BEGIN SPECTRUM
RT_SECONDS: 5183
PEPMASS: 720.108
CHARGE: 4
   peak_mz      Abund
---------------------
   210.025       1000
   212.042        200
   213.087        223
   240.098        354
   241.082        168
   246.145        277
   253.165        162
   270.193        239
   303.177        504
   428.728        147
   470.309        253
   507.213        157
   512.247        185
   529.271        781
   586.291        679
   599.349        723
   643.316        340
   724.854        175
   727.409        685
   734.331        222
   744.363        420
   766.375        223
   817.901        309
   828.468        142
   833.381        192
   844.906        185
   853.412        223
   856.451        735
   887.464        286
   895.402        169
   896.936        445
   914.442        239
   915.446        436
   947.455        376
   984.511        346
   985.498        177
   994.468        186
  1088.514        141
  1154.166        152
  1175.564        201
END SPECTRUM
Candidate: LRLSEQEQTSASVDRFASQTNPEQR
Estimated probability: 99%
Other contenders: -
Modifications: none; Molecular formula: C118H193N39O45; Theoretical neutral mass: 2876.4013 Da; Bonds covered: 14 of 24; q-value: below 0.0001; Species: Leishmania tarentolae
Annotated peaks:
  529.27 y4
  856.45 b7
  599.35 b5
  727.41 b6
  303.18 y2
  896.94 y16²⁺
  744.36 y6
  947.46 y17²⁺
  984.51 b8
  643.32 y5
  817.90 y14²⁺
  470.31 b4
  270.19 b2
  853.41 y15²⁺
  512.25 y4-NH3
  844.91 y15-NH3²⁺
  724.85 y12²⁺
  253.17 b2-NH3
  428.73 b7²⁺

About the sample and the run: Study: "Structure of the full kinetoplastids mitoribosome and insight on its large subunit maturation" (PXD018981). Species listed for the study: Leishmania tarentolae and Trypanosoma cruzi cruzi. The proteins were cleaved with trypsin. Which instrument and fragmentation? Q Exactive and HCD.